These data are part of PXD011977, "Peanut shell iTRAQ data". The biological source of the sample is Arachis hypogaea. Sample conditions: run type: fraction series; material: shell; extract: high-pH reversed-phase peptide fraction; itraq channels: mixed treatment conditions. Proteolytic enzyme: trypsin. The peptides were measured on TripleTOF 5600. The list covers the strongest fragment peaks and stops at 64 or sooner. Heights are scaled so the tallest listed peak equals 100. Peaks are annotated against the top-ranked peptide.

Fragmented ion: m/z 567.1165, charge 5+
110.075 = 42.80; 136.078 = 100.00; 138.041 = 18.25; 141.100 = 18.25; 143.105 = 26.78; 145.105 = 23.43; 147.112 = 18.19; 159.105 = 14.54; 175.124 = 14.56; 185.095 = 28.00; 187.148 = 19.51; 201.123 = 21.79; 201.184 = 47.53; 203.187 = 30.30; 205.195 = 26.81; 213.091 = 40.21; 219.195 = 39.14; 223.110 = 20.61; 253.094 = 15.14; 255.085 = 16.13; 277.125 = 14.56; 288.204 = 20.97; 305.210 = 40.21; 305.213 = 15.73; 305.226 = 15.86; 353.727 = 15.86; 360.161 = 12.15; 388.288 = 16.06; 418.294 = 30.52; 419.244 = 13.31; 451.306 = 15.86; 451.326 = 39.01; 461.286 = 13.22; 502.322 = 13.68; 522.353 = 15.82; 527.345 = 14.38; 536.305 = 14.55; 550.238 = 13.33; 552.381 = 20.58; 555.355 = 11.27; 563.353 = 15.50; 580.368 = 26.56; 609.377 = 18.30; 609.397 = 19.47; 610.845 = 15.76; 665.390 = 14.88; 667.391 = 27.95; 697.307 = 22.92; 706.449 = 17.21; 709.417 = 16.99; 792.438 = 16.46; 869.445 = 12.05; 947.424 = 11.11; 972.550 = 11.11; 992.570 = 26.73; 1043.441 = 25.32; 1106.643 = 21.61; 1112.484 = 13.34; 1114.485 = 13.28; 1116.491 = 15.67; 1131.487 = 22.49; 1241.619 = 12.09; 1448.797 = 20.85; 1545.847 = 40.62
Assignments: 136.078 Y immonium; 1545.847 y10; 305.210 cleaved tag; 667.391 y8 2+; 992.570 b6-H2O; 580.368 b2; 1106.643 y6; 1448.797 y9; 552.381 a2; 709.417 b3; 610.845 y7 2+; 563.353 b2-NH3
Sequence: K[+304.2054]FETLSYLPDLNEEQLRK[+304.2054]
Match confidence: 0.75
Competing matches: [+304.2054]-KFETLSYLPDLNEEQLRK[+304.2054], 0.10
Too few site-determining ions to place the modification firmly.
Observed mass: 2830.546 Da